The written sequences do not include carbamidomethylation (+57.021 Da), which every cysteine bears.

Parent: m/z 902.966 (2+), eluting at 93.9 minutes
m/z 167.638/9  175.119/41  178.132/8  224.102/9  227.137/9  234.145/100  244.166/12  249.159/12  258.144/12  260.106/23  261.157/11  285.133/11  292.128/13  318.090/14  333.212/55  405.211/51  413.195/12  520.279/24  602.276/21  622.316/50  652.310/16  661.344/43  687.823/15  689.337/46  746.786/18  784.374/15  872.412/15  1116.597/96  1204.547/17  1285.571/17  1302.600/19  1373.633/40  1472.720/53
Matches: {"LYQFHPDSTNVAVVSK": "highly likely, 90%"}
Formula: C82H125N21O25
Cleavages seen: 7 of 15
Observed mass: 1803.917 Da
Matched peaks: y2 at 234.145 | a2 at 249.159 | internal FH at 285.133 | internal YQ at 292.128 | y3 at 333.212 | b3 at 405.211 | internal QFH at 413.195 | b10++ at 602.276 | a5 at 661.344 | b5 at 689.337 | y11 at 1116.597 | b11-NH3 at 1285.571 | b11 at 1302.600 | b12 at 1373.633 | b13 at 1472.720

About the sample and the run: Shipboard incubation experiments with natural coastal Antarctic phytoplankton communities tested whether zinc, iron and vitamin B12 limit growth. Seawater was amended with iron, zinc, B12, combinations, or the iron chelator desferrioxamine B, and the biomass was analysed by metaproteomics to detect zinc and iron stress proteins. Enzyme: trypsin. The spectra were recorded on Orbitrap Fusion.